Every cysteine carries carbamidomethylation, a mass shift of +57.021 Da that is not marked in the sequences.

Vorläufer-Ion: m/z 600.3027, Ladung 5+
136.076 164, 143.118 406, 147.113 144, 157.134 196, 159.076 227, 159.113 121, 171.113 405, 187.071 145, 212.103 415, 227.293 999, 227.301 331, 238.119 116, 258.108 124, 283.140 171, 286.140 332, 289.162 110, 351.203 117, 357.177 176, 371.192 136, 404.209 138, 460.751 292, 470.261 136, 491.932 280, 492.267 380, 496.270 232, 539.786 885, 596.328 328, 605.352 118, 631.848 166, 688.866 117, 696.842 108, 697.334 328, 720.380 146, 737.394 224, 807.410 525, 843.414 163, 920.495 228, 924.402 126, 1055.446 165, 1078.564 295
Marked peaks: y1 (147.11); y4 (492.27); y5 (605.35); y6 (720.38); y7 (807.41); y7^2 (404.21); y8 (920.50); y8^2 (460.75); y9^2 (496.27); y10 (1078.56); y10^2 (539.79); y11^2 (596.33); y12^2 (631.85); y13^2 (688.87); y14^2 (737.39); y14^3 (491.93); b2 (171.11); b3 (286.14); b4 (357.18); b5 (470.26); b14^2 (696.84); a2 (143.12); int(SA) (159.08); int(AD) (187.07); int(PN) (212.10); int(ADA) (258.11); int(PNA) (283.14); int(ADAL) (371.19)
Ranked matches:
  VADALTNAVAHVDDMPNALSALSDLHAHK via the M+1 peak | leaning
  VADALTN[Deamidated]AVAHVDDMPNALSALSDLHAHK | doubtful
Observed mass: 2996.477 Da (M+1 peak)

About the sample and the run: Sample organism: Homo sapiens. Enzymatic digestion was performed using trypsin. Recorded with HCD fragmentation (instrument: Orbitrap Exploris 480).